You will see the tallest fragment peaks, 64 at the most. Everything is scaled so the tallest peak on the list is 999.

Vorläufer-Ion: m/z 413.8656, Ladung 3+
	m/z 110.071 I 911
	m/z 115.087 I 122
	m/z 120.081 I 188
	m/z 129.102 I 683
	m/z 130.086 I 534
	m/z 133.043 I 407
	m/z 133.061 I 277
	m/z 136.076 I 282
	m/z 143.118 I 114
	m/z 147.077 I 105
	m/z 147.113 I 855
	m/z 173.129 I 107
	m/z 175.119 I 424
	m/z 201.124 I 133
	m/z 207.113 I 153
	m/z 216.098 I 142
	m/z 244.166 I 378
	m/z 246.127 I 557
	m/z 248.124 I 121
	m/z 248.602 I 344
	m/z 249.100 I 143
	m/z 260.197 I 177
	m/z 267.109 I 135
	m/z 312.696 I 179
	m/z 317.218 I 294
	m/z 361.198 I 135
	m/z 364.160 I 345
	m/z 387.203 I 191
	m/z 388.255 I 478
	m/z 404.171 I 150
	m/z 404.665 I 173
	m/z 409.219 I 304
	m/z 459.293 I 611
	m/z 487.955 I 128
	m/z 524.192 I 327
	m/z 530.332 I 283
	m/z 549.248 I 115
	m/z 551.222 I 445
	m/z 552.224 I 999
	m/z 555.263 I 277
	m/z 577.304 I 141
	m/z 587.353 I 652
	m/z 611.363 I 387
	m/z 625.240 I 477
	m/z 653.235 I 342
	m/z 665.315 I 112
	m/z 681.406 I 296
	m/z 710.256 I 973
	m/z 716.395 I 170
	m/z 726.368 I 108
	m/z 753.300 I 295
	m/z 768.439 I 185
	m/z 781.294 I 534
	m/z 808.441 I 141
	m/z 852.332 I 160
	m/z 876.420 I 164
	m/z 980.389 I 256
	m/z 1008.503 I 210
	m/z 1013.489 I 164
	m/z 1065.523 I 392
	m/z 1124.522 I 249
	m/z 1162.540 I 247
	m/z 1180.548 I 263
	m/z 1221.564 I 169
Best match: PEHC[Carbamidomethyl]EGAAAGLK (99%)
PTMs: carbamidomethylation on C4
Calculated monoisotopic mass: 1238.5714 Da
Mass error: +2.9 ppm
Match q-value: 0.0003
Protein match: Protein ZNRD2 (ZNRD2, O60232)
Residues: 122-133
Order not fixed by the main ion series: P1-E2
What each peak is: 110.071 = imm H, 129.102 = y1-H2O, 130.086 = y1-NH3, 133.043 = imm C(cam), 147.113 = y1, 249.100 = int(EH-H2O), 260.197 = y2, 267.109 = int(EH), 317.218 = y3, 364.160 = b3, 388.255 = y4, 459.293 = y5, 524.192 = b4, 530.332 = y6, 587.353 = y7, 625.240 = a5, 653.235 = b5, 710.256 = b6, 716.395 = y8, 753.300 = a7, 781.294 = b7, 852.332 = b8, 876.420 = y9, 980.389 = b10, 1013.489 = y10, 1124.522 = y11-H2O

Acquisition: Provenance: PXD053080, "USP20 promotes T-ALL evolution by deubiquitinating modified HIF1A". Biological source: Homo sapiens. Recorded for this sample: material: cell lysate immunoprecipitate; genotype: USP20-Flag overexpression; treatment: anti-Flag (USP20-Flag) pull-down. Protease used: trypsin. Recorded on Orbitrap Exploris 480. Where isotope peaks gave a fragment's charge, it was converted to its singly charged m/z.